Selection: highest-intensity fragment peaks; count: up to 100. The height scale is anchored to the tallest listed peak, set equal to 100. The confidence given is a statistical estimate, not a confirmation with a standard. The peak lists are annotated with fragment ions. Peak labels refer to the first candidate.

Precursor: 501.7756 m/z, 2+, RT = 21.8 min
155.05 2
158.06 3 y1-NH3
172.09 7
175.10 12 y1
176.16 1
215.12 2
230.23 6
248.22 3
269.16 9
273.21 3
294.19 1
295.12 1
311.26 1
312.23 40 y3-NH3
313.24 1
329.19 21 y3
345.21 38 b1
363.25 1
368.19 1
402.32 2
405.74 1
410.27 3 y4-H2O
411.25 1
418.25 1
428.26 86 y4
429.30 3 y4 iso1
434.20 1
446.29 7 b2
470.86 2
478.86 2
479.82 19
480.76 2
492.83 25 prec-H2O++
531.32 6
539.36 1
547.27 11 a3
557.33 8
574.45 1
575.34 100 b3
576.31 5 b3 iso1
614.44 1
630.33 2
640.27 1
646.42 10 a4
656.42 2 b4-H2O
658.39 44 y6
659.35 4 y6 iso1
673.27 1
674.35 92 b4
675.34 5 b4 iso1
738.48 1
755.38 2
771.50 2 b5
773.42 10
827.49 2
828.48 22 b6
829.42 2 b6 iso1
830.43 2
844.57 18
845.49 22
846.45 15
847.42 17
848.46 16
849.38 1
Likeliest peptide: (+229.16)-DTEVPGR
Confidence in the match: 99%
Elemental formula: C39[13C]4H72N11[15N]O15
Cleavages seen: 6 of 6
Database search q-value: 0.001
Source protein: Rod outer segment membrane protein 1 (Rom1, P32958)
Protein positions: 146-152
Order not fixed by the main ion series: none

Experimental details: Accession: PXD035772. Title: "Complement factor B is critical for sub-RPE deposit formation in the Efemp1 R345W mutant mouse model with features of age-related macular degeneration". Organism: Mus musculus. Proteins were proteolysed with trypsin. Note that the data were acquired on Orbitrap Fusion Lumos with CID fragmentation. Fragment tolerance: 0.5 m/z.